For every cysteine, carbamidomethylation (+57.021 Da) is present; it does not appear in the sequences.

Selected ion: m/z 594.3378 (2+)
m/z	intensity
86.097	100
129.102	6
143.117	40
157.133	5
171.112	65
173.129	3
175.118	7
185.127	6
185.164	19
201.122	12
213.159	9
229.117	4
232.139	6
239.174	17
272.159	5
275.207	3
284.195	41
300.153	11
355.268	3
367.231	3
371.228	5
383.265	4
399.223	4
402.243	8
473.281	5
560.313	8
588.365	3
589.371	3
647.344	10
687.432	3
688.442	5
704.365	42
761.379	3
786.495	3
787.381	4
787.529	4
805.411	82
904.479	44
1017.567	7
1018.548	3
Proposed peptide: VAIVTGSSAGIGR
How sure: very strong, 99%
Modified residues: none | Chemical formula: C50H90N16O17 | Theoretical neutral mass: 1186.6670 Da | Precursor error: -5.0 ppm | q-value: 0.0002 | Protein match: Putative oxidoreductase (NITMOv2_0018, A0A0K2G7A5) | Protein positions: 8-20 | Organism: Nitrospira moscoviensis | Order taken from the database: V1-A2, G10-I11
Marked peaks:
86.097  imm(L/I)
143.117  a2
157.133  internal-AI-CO
171.112  b2
173.129  internal-VT-CO
175.118  y1
185.127  internal-AI
185.164  internal-IV-CO
201.122  internal-VT
213.159  internal-IV
232.139  y2
284.195  b3
355.268  a4
371.228  internal-IVTG
383.265  b4
402.243  y4
473.281  y5
560.313  y6
647.344  y7
704.365  y8
805.411  y9
904.479  y10
1017.567  y11

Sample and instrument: The sample is from Nitrospira moscoviensis. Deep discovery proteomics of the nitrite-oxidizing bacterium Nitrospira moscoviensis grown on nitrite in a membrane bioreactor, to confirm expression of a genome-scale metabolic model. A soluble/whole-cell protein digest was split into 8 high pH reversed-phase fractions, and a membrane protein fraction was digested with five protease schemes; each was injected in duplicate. Conditions of this sample: run type: fraction series; strain: M-1; genome: NZ_CP011801.1; material: cells; medium: NOB mineral salts medium with nitrite; setting: membrane bioreactor, steady state; extract: soluble protein fraction, high pH reversed-phase fractionated; fraction: high pH fraction 5. Protease used: trypsin. The data come from Q Exactive.